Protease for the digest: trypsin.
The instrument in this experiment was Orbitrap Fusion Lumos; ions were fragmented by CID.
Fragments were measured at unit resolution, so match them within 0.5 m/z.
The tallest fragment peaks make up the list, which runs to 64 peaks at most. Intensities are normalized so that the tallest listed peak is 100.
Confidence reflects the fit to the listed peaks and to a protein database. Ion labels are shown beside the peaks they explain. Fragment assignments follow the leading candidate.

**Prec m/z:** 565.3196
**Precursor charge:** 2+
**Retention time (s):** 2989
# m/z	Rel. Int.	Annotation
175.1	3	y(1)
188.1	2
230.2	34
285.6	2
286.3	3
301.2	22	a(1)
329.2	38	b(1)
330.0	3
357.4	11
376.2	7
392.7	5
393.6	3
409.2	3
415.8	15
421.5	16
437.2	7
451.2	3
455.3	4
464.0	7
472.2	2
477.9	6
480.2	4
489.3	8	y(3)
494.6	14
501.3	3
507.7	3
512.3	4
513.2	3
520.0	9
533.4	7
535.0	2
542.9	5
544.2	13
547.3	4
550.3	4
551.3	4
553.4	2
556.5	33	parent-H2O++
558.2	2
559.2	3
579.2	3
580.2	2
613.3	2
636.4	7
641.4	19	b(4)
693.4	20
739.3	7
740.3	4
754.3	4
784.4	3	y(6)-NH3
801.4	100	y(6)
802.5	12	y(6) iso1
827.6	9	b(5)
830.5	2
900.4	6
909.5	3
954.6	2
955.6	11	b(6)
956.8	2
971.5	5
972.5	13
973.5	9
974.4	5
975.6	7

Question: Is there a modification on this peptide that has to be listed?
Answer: Yes, list a TMT 6/10/11-plex tag on the N-terminus.

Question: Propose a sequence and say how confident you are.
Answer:
1. [+229.1629]-VPSQWQR (confidence 85%)

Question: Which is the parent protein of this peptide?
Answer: Cathepsin S (CTSS, P25774), residues 97 to 103.

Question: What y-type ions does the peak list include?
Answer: y1, y3 and y6.

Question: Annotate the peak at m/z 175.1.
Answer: The ion observed at m/z 175.1 is y(1). It represents the last residue (R), charge 1+.